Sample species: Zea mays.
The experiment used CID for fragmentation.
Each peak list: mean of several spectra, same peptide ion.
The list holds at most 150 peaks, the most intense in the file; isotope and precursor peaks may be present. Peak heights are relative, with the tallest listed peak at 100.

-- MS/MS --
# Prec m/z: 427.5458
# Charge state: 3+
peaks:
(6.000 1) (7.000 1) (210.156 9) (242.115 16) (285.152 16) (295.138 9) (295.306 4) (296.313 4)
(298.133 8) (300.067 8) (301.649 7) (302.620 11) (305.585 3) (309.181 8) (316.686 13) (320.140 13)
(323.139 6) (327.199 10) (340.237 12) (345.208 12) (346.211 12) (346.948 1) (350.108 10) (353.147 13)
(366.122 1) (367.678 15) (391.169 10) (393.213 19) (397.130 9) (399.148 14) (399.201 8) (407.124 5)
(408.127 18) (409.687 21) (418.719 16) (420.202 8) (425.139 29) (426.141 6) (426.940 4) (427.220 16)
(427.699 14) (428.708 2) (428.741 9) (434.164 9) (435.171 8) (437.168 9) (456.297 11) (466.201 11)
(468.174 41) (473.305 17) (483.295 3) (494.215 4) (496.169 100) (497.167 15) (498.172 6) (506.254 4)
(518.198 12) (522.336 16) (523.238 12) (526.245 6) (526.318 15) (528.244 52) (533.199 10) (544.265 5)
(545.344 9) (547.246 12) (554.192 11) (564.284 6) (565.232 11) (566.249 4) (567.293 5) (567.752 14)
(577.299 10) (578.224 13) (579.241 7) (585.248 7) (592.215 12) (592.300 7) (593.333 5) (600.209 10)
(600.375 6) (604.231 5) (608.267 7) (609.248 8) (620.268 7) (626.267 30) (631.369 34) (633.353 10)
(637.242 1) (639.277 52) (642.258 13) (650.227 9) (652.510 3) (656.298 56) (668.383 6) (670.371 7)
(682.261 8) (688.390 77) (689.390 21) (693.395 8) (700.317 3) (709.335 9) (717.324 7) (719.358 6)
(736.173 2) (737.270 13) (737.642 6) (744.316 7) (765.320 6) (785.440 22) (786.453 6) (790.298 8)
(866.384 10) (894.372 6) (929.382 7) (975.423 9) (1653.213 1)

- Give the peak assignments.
  345.208 → y3 +PTK
473.305 → y4 +K
631.369 → y6 +SA
688.390 → y7 +G
785.440 → y8 +P
393.213 → y8++
425.139 → b4
496.169 → b5 +A
650.227 → b7 +PG
737.270 → b8 +S
567.752 → b12++
327.199 → y3-H2O
526.318 → y5-H2O
670.371 → y7-H2O
506.254 → y11-NH3++
407.124 → b4-H2O
790.298 → b9-H2O
468.174 → a5
242.115 → int(PGS)
426.141 → b4 13C
497.167 → b5 13C
498.172 → b5 13C2
689.390 → y7 13C
786.453 → y8 13C

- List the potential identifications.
  HDGDAPGSAKPTK (0.99)

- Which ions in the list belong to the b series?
  b4, b5, b7, b8 and b12.

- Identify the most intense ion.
  m/z 496.169 is b5: the first 5 residues (HDGDA), charge 1+.

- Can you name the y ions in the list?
  y3, y4, y6, y7 and y8.